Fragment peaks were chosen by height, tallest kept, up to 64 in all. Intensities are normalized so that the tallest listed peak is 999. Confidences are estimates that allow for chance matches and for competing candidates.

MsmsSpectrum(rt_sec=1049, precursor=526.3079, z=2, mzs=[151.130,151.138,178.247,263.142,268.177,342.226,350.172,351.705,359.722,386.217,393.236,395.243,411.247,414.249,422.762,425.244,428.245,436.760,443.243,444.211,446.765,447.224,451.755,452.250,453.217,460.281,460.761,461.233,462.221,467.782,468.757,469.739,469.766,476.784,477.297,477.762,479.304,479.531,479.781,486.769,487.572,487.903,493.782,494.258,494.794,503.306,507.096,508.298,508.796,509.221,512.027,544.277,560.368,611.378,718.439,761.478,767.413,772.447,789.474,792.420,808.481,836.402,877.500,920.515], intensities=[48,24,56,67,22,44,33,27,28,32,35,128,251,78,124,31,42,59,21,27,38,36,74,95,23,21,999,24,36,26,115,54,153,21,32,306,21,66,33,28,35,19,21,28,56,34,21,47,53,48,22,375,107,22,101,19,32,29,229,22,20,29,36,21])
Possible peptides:
  KRFKSAAML (confidence 99%)
Mods: none
Chemical formula: C47H82N14O11S
Mass error: +0.4 ppm
Matched intensity: 41%
Protein: Sterol O-acyltransferase 1 (SOAT1, P35610)
Species: Homo sapiens
Measured neutral mass: 1050.601 Da
Interpreted peaks:
y2 263.142
b2-NH3 268.177
b6++ 359.722
b7++ 395.243
b8-H2O++ 451.755
b8-NH3++ 452.250
b8++ 460.761
b4 560.368
b6 718.439
a7 761.478
y7 767.413
b7-NH3 772.447
b7 789.474
b8 920.515

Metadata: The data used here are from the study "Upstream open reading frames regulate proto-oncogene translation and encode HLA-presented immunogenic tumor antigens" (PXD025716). The biological source of the sample is Homo sapiens. Sample details: material: CD34-enriched hematopoietic progenitor cells from mobilized blood; clinical group: benign (no hematological malignancy); extract: HLA class I peptides (W6/32 immunoaffinity); method: nano-LC-MS/MS, Orbitrap Fusion Lumos, CID, positive. The peptides were measured without protease digestion. The fragments were produced by CID.